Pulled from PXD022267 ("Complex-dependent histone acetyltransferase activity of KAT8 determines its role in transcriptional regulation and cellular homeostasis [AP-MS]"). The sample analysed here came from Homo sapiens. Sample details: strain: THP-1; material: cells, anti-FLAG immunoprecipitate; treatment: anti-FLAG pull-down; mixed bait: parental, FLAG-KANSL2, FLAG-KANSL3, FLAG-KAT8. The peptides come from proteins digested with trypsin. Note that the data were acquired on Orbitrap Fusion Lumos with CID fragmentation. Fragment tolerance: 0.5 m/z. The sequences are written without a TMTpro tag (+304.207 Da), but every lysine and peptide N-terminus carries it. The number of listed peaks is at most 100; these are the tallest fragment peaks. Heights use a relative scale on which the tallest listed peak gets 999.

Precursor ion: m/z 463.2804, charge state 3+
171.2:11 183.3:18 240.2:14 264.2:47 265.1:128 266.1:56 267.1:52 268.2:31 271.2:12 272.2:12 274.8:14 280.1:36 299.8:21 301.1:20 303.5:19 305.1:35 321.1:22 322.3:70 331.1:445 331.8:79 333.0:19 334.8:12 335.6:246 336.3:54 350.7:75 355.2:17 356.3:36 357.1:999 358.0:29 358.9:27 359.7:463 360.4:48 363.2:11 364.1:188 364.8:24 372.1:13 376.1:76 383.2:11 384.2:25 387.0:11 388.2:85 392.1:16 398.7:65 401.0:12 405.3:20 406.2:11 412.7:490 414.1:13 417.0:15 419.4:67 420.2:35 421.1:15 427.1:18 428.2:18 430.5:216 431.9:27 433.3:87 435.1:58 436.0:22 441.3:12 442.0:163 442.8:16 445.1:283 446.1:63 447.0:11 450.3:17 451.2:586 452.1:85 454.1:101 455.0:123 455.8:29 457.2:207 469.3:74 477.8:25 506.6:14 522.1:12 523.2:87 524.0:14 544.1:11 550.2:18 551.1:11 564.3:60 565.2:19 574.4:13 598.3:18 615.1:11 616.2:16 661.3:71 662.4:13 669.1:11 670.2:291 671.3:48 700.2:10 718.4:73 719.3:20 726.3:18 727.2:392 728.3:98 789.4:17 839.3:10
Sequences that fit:
1) AFM(ox)GPLK	99%
Mods: oxidation on M3; Elemental formula: C52[13C]14H108N10[15N]4O15S; Calculated monoisotopic mass: 1386.8190 Da; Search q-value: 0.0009; Source protein: Large ribosomal subunit protein uL3 (RPL3, P39023); Protein positions: 387-393; Organism: Homo sapiens; Precursor neutral mass: 1386.819 Da; Order not shown by the fragments: none
Peak annotations:
331.1	y3 2+
335.6	b3 2+
359.7	y4 2+
364.1	b4 2+
376.1	b1
412.7	b5 2+
433.3	y5 2+
451.2	y1
452.1	y1 isotope
457.2	parent-H2O 3+
469.3	b6 2+
523.2	b2
564.3	y2
565.2	y2 isotope
661.3	y3
662.4	y3 isotope
670.2	b3
671.3	b3 isotope
718.4	y4
719.3	y4 isotope
727.2	b4
728.3	b4 isotope